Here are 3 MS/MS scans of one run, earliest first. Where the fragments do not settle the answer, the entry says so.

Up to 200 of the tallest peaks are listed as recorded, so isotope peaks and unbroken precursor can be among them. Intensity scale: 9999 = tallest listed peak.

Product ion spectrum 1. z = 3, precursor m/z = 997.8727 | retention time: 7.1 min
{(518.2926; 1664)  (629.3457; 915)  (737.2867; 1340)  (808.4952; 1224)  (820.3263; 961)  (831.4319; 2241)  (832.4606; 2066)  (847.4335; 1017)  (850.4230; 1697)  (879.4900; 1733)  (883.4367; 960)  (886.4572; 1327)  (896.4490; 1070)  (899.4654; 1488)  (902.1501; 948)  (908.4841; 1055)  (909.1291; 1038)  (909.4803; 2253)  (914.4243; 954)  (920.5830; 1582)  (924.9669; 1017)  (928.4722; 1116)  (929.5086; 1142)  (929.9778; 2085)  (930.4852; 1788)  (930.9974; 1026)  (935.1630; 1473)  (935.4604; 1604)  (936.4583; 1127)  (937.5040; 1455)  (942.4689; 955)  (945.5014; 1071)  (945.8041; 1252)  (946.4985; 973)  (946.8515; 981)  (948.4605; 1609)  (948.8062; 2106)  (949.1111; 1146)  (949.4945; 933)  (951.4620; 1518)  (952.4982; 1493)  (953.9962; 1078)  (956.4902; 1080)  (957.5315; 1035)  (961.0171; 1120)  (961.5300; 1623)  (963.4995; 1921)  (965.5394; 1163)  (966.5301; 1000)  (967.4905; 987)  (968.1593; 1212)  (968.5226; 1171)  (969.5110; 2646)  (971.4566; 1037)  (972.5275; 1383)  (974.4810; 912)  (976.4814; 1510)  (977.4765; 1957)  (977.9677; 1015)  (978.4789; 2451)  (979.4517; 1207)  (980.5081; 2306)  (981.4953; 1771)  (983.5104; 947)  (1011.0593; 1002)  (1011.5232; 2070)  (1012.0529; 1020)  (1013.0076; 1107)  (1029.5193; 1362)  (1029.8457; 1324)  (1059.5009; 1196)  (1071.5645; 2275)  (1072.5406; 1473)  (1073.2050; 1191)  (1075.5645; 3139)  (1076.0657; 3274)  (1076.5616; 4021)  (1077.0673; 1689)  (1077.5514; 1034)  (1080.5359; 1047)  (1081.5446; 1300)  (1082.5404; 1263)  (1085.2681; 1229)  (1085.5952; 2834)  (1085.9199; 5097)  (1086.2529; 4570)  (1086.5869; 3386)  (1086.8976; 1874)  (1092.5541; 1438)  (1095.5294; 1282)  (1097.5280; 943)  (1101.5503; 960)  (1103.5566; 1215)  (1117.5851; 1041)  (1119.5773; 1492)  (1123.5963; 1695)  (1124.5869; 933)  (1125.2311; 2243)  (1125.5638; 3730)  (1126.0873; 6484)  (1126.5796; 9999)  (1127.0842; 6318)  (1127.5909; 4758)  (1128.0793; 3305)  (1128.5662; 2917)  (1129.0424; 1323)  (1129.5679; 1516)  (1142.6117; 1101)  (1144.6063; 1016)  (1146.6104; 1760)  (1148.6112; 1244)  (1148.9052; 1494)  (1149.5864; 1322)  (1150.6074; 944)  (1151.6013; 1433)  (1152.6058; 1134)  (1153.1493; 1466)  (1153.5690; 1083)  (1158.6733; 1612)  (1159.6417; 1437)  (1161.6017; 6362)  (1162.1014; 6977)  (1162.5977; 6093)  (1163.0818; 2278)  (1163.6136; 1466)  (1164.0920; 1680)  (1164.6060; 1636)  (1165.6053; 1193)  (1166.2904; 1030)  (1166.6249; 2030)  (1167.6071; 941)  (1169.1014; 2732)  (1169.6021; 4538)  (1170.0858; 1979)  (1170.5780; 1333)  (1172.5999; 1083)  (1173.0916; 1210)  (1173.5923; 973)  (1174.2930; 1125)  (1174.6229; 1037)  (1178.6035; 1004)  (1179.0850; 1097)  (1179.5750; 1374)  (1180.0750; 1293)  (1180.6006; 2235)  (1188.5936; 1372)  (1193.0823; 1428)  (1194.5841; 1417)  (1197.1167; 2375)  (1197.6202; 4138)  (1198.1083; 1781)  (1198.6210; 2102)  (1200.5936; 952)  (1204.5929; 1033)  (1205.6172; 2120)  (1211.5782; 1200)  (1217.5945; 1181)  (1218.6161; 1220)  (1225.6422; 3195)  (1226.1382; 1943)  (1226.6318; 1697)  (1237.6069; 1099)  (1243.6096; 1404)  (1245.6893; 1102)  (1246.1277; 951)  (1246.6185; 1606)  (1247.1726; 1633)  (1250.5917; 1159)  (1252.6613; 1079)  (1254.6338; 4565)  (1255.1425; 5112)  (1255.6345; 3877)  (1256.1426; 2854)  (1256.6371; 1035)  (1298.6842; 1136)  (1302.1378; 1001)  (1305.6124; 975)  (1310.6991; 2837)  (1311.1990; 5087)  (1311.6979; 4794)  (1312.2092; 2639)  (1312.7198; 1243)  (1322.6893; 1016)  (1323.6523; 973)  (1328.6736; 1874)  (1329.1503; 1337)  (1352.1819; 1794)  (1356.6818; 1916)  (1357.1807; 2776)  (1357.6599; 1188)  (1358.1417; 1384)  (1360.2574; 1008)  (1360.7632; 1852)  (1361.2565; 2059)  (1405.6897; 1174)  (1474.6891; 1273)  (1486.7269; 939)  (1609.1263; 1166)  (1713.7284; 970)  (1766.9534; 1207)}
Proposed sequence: unidentified

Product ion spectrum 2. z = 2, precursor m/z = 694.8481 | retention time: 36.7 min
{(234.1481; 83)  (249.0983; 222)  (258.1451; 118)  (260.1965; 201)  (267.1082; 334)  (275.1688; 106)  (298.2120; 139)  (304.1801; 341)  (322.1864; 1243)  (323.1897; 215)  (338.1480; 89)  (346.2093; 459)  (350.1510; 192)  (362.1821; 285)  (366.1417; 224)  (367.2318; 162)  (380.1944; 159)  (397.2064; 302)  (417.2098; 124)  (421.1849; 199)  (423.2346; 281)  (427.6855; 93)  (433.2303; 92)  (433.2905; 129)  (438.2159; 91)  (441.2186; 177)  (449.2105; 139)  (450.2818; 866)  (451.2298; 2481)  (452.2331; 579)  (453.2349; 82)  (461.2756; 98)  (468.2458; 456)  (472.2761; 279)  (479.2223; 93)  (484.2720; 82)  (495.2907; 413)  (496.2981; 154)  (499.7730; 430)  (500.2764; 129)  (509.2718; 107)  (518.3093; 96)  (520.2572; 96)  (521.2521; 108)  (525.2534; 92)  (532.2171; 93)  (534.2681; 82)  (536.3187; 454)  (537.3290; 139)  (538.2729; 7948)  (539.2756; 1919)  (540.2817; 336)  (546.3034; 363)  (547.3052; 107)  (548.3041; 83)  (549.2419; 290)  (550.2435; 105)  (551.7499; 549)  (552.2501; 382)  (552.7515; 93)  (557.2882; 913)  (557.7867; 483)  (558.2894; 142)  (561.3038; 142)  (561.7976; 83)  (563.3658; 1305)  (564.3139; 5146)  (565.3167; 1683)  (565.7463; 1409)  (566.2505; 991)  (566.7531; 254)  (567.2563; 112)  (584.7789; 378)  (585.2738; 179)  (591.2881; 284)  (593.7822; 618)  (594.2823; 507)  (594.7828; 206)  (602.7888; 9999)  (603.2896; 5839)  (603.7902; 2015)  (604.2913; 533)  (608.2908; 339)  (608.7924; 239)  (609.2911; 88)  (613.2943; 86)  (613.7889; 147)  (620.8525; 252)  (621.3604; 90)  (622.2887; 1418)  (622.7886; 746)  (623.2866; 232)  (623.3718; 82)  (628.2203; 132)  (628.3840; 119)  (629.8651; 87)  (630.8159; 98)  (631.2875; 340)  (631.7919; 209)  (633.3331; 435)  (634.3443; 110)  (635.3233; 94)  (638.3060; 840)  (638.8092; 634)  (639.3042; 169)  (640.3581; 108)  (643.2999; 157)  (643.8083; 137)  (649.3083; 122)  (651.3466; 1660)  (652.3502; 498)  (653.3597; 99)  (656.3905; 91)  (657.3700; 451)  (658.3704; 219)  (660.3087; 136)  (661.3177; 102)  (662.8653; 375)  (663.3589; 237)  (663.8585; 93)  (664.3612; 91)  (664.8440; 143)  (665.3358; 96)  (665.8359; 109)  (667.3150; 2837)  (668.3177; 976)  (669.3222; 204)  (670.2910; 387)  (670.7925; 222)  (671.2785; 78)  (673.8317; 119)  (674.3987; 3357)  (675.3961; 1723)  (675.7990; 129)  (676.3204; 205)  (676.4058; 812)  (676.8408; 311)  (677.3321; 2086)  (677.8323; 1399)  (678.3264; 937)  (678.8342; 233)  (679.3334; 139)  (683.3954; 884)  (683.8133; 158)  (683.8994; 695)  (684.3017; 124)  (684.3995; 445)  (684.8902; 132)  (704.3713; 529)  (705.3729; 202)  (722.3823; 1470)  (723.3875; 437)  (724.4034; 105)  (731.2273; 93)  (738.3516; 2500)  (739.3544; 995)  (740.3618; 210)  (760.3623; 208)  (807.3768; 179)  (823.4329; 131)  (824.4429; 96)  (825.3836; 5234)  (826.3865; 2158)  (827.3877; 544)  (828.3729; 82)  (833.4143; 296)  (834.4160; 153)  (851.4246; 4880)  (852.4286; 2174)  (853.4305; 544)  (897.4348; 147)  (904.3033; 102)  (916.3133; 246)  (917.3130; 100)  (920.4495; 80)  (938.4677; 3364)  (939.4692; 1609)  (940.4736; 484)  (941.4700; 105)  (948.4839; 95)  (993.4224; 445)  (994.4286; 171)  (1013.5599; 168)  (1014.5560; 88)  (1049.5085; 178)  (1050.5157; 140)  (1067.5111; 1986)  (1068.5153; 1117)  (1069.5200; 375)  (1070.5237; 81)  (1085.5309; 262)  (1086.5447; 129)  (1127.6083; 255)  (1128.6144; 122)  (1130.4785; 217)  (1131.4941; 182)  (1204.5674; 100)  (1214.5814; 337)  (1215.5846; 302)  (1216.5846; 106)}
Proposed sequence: LAHELSAEPHER
Confidence: confident, 99%
Also possible: nothing close
Modified residues: none; Calculated monoisotopic mass: 1387.6844 Da; Precursor error: -2.0 ppm; Intensity explained: 69%
Labelled peaks: 249.10: int(HE-18); 267.11: int(HE); 304.18: b3-18; 322.19: b3; 323.19: b3+i; 338.15: int(AHE); 362.18: int(HEL-18); 380.19: int(HEL); 417.21: b8-18(2+); 423.23: a4; 441.22: y3; 451.23: b4; 452.23: b4+i; 453.23: b4+2i; 520.26: y4-18; 525.25: y9-18(2+); 536.32: a5; 538.27: y4; 539.28: y4+i; 540.28: y4+2i; 546.30: b5-18; 547.31: b5-18+i; 564.31: b5; 565.32: b5+i; 593.78: y10-18(2+); 594.28: y10-18(2+)+i; 594.78: y10-18(2+)+2i; 602.79: y10(2+); 603.29: y10(2+)+i; 603.79: y10(2+)+2i; 604.29: y10(2+)+3i; 633.33: b6-18; 638.31: y11(2+); 638.81: y11(2+)+i; 649.31: y5-18; 651.35: b6; 652.35: b6+i; 653.36: b6+2i; 667.32: y5; 668.32: y5+i; 669.32: y5+2i; 704.37: b7-18; 705.37: b7-18+i; 722.38: b7; 723.39: b7+i; 738.35: y6; 739.35: y6+i; 740.36: y6+2i; 807.38: y7-18; 823.43: a8; 824.44: a8+i; 825.38: y7; 826.39: y7+i; 827.39: y7+2i; 833.41: b8-18; 834.42: b8-18+i; 851.42: b8; 852.43: b8+i; 853.43: b8+2i; 920.45: y8-18; 938.47: y8; 939.47: y8+i; 940.47: y8+2i; 941.47: y8+3i; 948.48: b9; 1049.51: y9-18; 1050.52: y9-18+i; 1067.51: y9; 1068.52: y9+i; 1069.52: y9+2i; 1070.52: y9+3i; 1085.53: b10; 1204.57: y10; 1214.58: b11; 1215.58: b11+i; 1216.58: b11+2i

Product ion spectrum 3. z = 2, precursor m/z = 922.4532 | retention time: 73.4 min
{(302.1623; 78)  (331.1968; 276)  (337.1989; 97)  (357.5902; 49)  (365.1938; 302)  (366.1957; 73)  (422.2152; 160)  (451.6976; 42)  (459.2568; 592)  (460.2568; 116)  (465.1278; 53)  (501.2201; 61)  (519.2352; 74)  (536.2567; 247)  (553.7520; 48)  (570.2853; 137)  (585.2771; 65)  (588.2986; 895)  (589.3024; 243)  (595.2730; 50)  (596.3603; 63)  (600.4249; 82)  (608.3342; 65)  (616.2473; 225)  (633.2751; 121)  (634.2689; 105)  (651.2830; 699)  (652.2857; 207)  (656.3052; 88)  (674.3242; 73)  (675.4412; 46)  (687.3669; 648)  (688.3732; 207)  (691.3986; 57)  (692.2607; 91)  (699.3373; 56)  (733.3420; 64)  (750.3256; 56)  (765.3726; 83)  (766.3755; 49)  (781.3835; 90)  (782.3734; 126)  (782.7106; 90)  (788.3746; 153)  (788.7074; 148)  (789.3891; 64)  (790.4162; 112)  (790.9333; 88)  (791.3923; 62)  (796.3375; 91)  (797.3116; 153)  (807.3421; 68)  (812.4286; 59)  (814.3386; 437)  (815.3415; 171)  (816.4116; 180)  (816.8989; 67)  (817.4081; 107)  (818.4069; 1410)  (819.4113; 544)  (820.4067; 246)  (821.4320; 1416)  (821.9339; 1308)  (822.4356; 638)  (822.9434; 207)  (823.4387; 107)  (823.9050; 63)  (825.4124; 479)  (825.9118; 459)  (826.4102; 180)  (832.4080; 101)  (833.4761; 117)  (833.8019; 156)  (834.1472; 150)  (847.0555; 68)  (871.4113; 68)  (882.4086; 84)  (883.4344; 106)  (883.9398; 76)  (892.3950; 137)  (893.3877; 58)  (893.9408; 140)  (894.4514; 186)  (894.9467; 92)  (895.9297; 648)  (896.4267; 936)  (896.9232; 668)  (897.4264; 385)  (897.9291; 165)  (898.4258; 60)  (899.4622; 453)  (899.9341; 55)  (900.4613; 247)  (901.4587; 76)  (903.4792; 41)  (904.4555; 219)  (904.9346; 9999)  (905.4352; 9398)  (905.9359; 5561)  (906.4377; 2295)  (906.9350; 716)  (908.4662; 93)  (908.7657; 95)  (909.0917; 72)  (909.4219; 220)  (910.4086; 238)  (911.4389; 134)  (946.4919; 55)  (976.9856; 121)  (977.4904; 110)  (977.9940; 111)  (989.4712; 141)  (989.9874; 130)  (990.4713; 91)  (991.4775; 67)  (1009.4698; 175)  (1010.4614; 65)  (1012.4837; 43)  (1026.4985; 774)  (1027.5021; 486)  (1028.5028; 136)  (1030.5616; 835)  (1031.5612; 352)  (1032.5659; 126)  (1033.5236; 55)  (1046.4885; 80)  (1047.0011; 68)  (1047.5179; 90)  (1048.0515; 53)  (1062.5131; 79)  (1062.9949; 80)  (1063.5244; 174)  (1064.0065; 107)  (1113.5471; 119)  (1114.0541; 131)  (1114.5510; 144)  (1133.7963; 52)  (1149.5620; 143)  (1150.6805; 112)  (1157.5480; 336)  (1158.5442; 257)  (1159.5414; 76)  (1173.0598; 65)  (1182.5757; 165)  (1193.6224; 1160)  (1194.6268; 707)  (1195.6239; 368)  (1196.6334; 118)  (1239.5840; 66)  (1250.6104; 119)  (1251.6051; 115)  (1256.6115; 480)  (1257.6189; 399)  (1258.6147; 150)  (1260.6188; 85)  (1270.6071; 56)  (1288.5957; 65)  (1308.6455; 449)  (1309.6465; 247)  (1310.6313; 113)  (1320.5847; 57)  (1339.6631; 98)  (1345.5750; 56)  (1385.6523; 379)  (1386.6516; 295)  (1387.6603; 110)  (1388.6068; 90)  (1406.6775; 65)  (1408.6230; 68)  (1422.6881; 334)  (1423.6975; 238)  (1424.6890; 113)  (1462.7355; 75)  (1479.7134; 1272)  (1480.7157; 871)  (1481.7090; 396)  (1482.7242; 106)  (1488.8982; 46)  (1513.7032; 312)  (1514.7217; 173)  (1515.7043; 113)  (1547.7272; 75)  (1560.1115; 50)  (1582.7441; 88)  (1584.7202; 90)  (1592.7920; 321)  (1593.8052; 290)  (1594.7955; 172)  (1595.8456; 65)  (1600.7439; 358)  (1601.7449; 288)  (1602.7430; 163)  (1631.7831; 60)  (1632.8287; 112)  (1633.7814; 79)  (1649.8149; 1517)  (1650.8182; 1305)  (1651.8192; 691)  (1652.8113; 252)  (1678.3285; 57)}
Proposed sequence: GHGLGNDYIVMVEGASPK
Confidence: confident, 99%
Also possible: nothing close
Modified residues: none; Calculated monoisotopic mass: 1842.8934 Da; Precursor error: -0.9 ppm; Intensity explained: 39%
Labelled peaks: 331.20: y3; 337.20: a4; 365.19: b4; 366.20: b4+i; 422.22: b5; 459.26: y5; 460.26: y5+i; 519.24: b6-17; 536.26: b6; 570.29: y6-18; 588.30: y6; 589.30: y6+i; 633.28: b7-18; 651.28: b7; 652.29: b7+i; 687.37: y7; 688.37: y7+i; 796.34: b8-18; 797.31: b8-17; 814.34: b8; 815.34: b8+i; 816.41: y16-18(2+); 816.90: y16-17(2+); 817.41: y16-17(2+)+i; 818.41: y8; 819.41: y8+i; 825.41: y16(2+); 825.91: y16(2+)+i; 826.41: y16(2+)+2i; 893.94: y17(2+); 899.46: y9-18; 900.46: y9-18+i; 901.46: y9-18+2i; 909.42: b9-18; 910.41: b9-17; 1009.47: b10-17; 1026.50: b10; 1027.50: b10+i; 1028.50: b10+2i; 1030.56: y10; 1031.56: y10+i; 1032.57: y10+2i; 1157.55: b11; 1158.54: b11+i; 1159.54: b11+2i; 1193.62: y11; 1194.63: y11+i; 1195.62: y11+2i; 1196.63: y11+3i; 1239.58: b12-17; 1256.61: b12; 1257.62: b12+i; 1258.61: b12+2i; 1308.65: y12; 1309.65: y12+i; 1385.65: b13; 1386.65: b13+i; 1387.66: b13+2i; 1422.69: y13; 1423.70: y13+i; 1424.69: y13+2i; 1479.71: y14; 1480.72: y14+i; 1481.71: y14+2i; 1482.72: y14+3i; 1513.70: b15; 1582.74: b16-18; 1592.79: y15; 1593.81: y15+i; 1594.80: y15+2i; 1600.74: b16; 1601.74: b16+i; 1602.74: b16+2i; 1649.81: y16; 1650.82: y16+i; 1651.82: y16+2i; 1652.81: y16+3i

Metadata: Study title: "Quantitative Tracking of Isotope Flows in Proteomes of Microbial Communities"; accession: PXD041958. The sample: organism: acid mine drainage microbial community; material: biofilm; time: time point 0; setting: laboratory bioreactor, 40 °C, aerobic. Proteins were proteolysed with trypsin. Run on LTQ Orbitrap Velos, fragmented with CID.